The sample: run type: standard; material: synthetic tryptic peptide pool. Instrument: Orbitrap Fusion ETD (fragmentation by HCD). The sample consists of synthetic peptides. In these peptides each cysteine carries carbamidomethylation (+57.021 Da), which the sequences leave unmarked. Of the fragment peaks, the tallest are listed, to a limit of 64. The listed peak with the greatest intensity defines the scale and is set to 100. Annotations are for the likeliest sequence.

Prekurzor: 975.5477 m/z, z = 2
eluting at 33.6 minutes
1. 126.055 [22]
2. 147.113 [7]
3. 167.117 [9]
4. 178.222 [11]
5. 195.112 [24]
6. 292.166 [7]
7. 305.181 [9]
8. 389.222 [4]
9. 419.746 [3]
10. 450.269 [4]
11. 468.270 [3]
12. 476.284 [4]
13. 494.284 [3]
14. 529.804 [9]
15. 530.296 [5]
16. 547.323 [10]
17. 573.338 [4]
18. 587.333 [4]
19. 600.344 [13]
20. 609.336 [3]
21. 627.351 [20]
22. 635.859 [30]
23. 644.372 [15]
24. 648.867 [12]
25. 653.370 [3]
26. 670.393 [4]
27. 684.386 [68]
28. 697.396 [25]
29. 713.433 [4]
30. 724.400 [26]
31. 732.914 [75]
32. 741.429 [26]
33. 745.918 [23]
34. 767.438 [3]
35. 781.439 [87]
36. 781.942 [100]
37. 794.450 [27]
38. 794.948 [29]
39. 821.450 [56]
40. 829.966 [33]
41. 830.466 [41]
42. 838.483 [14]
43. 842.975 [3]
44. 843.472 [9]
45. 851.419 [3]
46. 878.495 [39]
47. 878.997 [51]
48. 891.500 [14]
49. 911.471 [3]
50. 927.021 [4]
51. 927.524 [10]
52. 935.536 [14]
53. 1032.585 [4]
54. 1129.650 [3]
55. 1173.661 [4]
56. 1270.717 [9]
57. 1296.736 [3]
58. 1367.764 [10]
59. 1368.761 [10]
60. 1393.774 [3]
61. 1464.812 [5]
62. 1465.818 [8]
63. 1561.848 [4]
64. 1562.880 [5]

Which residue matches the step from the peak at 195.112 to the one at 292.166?
For a gap of 97.054, the match is proline (P), with residue mass 97.053.

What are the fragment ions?
147.113 -> y1 +K, 305.181 -> y3 +SA, 530.296 -> y6 +PGA, 627.351 -> y7 +P, 724.400 -> y8 +P, 821.450 -> y9 +P, 1173.661 -> y13, 587.333 -> y13++, 1270.717 -> y14 +P, 635.859 -> y14++, 1367.764 -> y15 +P, 684.386 -> y15++, 1464.812 -> y16 +P, 732.914 -> y16++, 781.439 -> y17++ +P, 829.966 -> y18++ +P, 878.495 -> y19++ +P, 927.021 -> y20++ +P, 195.112 -> b2 +PP, 292.166 -> b3 +P, 389.222 -> b4 +P, 1129.650 -> b12, 609.336 -> y7-H2O, 529.804 -> y12-H2O++, 167.117 -> a2, 450.269 -> int(PPLAA), 476.284 -> int(PPPLA), 547.323 -> int(PPPLAA), 573.338 -> int(PPPPLA), 781.942 -> y17++ M+1, 830.466 -> y18++ M+1, 878.997 -> y19++ M+1, 1368.761 -> y15 M+1, 1465.818 -> y16 M+1

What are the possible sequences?
#1 PPPPPPPPPLAAPPPPGASAK (0.99)